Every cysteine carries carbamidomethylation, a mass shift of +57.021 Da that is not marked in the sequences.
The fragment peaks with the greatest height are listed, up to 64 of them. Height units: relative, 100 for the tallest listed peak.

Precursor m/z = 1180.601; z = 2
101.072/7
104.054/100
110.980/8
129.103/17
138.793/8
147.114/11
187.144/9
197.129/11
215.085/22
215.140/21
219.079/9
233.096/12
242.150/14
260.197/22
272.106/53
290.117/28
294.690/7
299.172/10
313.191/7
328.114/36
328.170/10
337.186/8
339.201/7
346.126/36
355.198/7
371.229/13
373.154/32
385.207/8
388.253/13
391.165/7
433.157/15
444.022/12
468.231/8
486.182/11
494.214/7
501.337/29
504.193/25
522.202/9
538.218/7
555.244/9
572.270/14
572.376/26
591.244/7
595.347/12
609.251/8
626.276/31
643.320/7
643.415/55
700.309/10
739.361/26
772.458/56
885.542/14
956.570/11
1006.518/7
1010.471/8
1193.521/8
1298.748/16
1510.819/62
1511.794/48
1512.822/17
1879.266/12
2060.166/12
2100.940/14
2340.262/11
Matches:
* ASMMTITNPDDLNAIEAALQLK - 90%
* ASMTMITNPDDLNAIEAALQLK - 5%
Mods: none | Monoisotopic mass: 2359.1763 Da | Intensity explained: 65% | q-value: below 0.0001 | Source protein: Electron transfer flavoprotein alpha/beta-subunit N-terminal domain-containing protein (HMPREF9195_00089, A0AA87NU80) | Location: 28-49 | Precursor neutral mass: 2359.187 Da | Order taken from the database: A1-M3, M4-T5, I6-N8, P9-D10, D11-N13
Labelled peaks for the first candidate:
101.072/7 "immonium Q"
104.054/100 "immonium M"
110.980/8 "n/a"
129.103/17 "y1-H2O"
138.793/8 "n/a"
147.114/11 "y1"
187.144/9 "internal TI-CO"
197.129/11 "internal TI-H2O"
215.085/22 "internal MT-H2O"
215.140/21 "internal TI"
219.079/9 "internal SM"
233.096/12 "internal MT"
242.150/14 "internal LQ"
260.197/22 "y2"
272.106/53 "b3-H2O"
290.117/28 "b3"
294.690/7 "n/a"
299.172/10 "internal LNA"
313.191/7 "n/a"
328.114/36 "internal PDD"
328.170/10 "n/a"
337.186/8 "n/a"
339.201/7 "n/a"
346.126/36 "n/a"
355.198/7 "n/a"
371.229/13 "y3-NH3"
373.154/32 "n/a"
385.207/8 "internal AIEA"
388.253/13 "y3"
391.165/7 "n/a"
433.157/15 "n/a"
444.022/12 "n/a"
468.231/8 "n/a"
486.182/11 "n/a"
494.214/7 "n/a"
501.337/29 "y4"
504.193/25 "b5-H2O"
522.202/9 "b5"
538.218/7 "n/a"
555.244/9 "internal PDDLN"
572.270/14 "n/a"
572.376/26 "y5"
591.244/7 "n/a"
595.347/12 "n/a"
609.251/8 "n/a"
626.276/31 "internal PDDLNA"
643.320/7 "n/a"
643.415/55 "y6"
700.309/10 "n/a"
739.361/26 "n/a"
772.458/56 "y7"
885.542/14 "y8"
956.570/11 "y9"
1006.518/7 "n/a"
1010.471/8 "n/a"
1193.521/8 "n/a"
1298.748/16 "y12"
1510.819/62 "y14"
1511.794/48 "n/a"
1512.822/17 "n/a"
1879.266/12 "n/a"
2060.166/12 "n/a"
2100.940/14 "n/a"
2340.262/11 "n/a"

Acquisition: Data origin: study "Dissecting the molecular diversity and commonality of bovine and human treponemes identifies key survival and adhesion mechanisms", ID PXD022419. Experimental condition: material: cell pellet. The protease used was trypsin. Acquired on Q Exactive.